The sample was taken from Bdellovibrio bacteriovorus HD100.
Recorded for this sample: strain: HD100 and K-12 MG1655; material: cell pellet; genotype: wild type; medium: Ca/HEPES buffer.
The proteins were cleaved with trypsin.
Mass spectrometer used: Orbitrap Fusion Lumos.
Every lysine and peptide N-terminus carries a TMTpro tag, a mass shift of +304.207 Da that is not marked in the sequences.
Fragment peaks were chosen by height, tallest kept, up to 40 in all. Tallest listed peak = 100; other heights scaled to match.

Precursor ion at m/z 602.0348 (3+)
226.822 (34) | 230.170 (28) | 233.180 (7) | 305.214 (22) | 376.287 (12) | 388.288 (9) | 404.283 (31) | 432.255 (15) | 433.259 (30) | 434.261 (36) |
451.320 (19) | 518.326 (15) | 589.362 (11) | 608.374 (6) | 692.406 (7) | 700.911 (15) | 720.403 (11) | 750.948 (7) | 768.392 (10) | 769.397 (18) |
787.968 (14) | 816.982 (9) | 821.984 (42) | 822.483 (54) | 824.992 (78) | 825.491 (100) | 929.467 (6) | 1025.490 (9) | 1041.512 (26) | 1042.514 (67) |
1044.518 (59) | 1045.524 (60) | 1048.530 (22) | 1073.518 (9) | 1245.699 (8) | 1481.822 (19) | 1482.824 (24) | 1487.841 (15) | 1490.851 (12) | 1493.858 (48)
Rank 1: VNAMSGGKK - probable, 90%
Mass error: -1.8 ppm | Intensity explained: 15% | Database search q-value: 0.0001 | From protein: ATP-dependent Clp protease ATP-binding subunit ClpX (clpX, Q6MH12) | Protein positions: 96-104 | Neutral mass: 1803.083 Da | Residues whose order the peaks leave open: S5-K8
Peak assignments:
226.822 (34) [n/a] | 230.170 (28) [n/a] | 233.180 (7) [n/a] | 305.214 (22) [intact tag] | 376.287 (12) [a1] | 388.288 (9) [n/a] | 404.283 (31) [b1] | 432.255 (15) [n/a] | 433.259 (30) [n/a] | 434.261 (36) [n/a] |
451.320 (19) [y1] | 518.326 (15) [b2] | 589.362 (11) [b3] | 608.374 (6) [y6^2] | 692.406 (7) [a4] | 700.911 (15) [y8^2] | 720.403 (11) [b4] | 750.948 (7) [n/a] | 768.392 (10) [n/a] | 769.397 (18) [n/a] |
787.968 (14) [n/a] | 816.982 (9) [n/a] | 821.984 (42) [n/a] | 822.483 (54) [n/a] | 824.992 (78) [n/a] | 825.491 (100) [n/a] | 929.467 (6) [n/a] | 1025.490 (9) [n/a] | 1041.512 (26) [n/a] | 1042.514 (67) [n/a] |
1044.518 (59) [n/a] | 1045.524 (60) [n/a] | 1048.530 (22) [n/a] | 1073.518 (9) [n/a] | 1245.699 (8) [n/a] | 1481.822 (19) [n/a] | 1482.824 (24) [n/a] | 1487.841 (15) [n/a] | 1490.851 (12) [n/a] | 1493.858 (48) [n/a]